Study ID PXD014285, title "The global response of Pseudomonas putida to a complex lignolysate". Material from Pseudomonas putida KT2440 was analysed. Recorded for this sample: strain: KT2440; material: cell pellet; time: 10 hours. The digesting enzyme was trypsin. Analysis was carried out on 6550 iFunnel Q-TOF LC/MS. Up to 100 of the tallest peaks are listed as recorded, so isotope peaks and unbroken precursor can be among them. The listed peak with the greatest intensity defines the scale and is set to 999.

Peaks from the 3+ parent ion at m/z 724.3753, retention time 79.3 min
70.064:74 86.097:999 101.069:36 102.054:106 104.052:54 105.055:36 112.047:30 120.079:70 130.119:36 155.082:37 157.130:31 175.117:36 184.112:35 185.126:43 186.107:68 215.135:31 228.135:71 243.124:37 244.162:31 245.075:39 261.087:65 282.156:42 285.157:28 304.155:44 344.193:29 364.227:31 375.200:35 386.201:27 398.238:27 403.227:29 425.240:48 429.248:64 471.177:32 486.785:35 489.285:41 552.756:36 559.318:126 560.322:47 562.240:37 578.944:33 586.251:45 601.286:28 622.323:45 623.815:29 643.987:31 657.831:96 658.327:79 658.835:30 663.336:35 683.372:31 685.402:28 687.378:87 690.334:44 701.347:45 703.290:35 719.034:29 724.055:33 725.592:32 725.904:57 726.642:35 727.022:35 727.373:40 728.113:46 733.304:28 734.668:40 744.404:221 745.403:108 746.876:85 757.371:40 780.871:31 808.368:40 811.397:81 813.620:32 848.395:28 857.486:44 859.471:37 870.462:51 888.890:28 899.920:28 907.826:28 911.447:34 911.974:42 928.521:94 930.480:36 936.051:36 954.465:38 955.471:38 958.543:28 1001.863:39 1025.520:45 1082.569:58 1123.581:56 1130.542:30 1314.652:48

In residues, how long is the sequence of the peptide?
20 amino acid residues.

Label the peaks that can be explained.
L/I immonium (86.10); Q immonium (101.07); M immonium (104.05); y1 (175.12); b2 (228.14); b3 (285.16); y6^2+ (344.19); y3 (375.20); internal-NGIT (386.20); b4 (398.24); y8^2+ (429.25); y5 (559.32); y5 13C (560.32); y6 (687.38); y7-NH3 (727.37); y7 (744.40); y7 13C (745.40); b7 (757.37); y8 (857.49); b8 (870.46); y9 (928.52); b10 (1130.54); b12 (1314.65)

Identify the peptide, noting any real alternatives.
INGITEEIMEIALGQALEAR (confidence 0.99)

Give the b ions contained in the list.
b2, b3, b4, b7, b8, b10 and b12.

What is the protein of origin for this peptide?
Polyribonucleotide nucleotidyltransferase (pnp, Q88DW0), residues 512 to 531.